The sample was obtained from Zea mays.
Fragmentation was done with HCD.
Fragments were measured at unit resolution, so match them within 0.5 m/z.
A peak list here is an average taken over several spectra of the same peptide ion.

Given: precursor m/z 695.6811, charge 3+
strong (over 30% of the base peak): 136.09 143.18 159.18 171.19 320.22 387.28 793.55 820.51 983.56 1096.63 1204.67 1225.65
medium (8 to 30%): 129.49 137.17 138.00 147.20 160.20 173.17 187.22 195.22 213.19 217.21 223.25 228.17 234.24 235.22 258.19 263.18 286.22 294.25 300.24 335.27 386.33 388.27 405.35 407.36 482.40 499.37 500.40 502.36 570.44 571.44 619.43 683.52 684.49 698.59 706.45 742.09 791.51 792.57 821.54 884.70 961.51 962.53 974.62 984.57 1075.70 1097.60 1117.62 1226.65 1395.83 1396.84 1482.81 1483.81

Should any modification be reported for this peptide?
No, none.

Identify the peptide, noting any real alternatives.
AVFDGLSGLEIYNSHFTSK (99%)

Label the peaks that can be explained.
Y immonium at 136.09, a2 at 143.18, y1 at 147.20, b2 at 171.19, y2-NH3 or b4++ at 217.21, y2 at 234.24, b3-H2O at 300.24, y3 at 335.27, a4 at 405.35, y4 at 482.40, y5 at 619.43, y12++ at 698.59, y6 at 706.45, y13++ at 742.09, b15-H2O++ at 793.55, y7 at 820.51, y7 iso1 at 821.54, y16++ at 884.70, y8 at 983.56, y8 iso1 at 984.57, y9 at 1096.63, y9 iso1 at 1097.60, y10 at 1225.65, y10 iso1 at 1226.65, y12 at 1395.83, y12 iso1 at 1396.84, y13 at 1482.81, y13 iso1 at 1483.81

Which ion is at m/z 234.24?
Peak at m/z 234.24, assigned y2: the last 2 residues (SK), charge 1+.

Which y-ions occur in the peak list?
y1, y2, y3, y4, y5, y6, y7, y8, y9, y10, y12, y13 and y16.

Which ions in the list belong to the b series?
b2.